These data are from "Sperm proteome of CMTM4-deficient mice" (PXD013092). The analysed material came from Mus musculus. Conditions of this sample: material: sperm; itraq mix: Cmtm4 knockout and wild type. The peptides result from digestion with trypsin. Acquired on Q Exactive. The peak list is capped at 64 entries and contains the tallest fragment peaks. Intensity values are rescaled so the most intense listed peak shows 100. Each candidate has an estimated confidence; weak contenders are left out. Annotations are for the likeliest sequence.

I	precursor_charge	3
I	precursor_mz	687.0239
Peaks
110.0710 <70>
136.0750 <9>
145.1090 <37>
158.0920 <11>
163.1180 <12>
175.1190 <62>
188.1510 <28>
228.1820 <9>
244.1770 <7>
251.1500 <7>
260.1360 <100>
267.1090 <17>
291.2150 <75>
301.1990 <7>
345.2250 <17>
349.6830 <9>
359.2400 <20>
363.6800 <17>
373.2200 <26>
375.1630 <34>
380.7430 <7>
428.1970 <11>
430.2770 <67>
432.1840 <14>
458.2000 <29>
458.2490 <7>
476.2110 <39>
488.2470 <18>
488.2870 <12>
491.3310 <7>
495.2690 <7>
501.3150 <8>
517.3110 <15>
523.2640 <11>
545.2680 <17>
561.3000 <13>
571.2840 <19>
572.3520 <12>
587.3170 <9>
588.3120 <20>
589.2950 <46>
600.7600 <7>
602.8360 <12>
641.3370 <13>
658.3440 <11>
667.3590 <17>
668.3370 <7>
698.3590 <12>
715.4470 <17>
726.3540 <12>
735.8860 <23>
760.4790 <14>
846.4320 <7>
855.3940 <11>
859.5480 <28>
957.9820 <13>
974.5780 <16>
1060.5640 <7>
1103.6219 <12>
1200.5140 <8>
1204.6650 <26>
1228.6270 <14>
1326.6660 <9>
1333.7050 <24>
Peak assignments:
110.0710,H immonium
145.1090,whole tag
158.0920,y1-NH3
175.1190,y1
251.1500,internal LH
260.1360,b1
267.1090,internal HE
359.2400,y3
363.6800,b5²⁺
375.1630,b2
380.7430,y5²⁺
428.1970,b6²⁺
430.2770,y6²⁺
458.2000,b3-H2O
476.2110,b3
488.2870,y4
501.3150,internal VK(itraq4)E
561.3000,a4
571.2840,b4-H2O
572.3520,internal VK(itraq4)EA
589.2950,b4
600.7600,b9²⁺
602.8360,y9²⁺
667.3590,y10²⁺
698.3590,a5
726.3540,b5
735.8860,y11²⁺
760.4790,y5
855.3940,b6
859.5480,y6
974.5780,y7
1103.6219,y8
1200.5140,b9
1204.6650,y9
1333.7050,y10
Best match: (itraq4)-DDTLHETEDVK(itraq4)EAIR
Match probability: 0.99
Could also be: none close
Modifications: an iTRAQ 4-plex tag on the N-terminus and an iTRAQ 4-plex tag on K11
Formula: C81[13C]6H143N23[15N]2O32
Calculated mass: 2058.0473 Da
Mass error: +1.2 ppm
Protein: Cytochrome b-c1 complex subunit 7 (Uqcrb, Q9D855)
Residues: 35-49
Precursor neutral mass: 2058.050 Da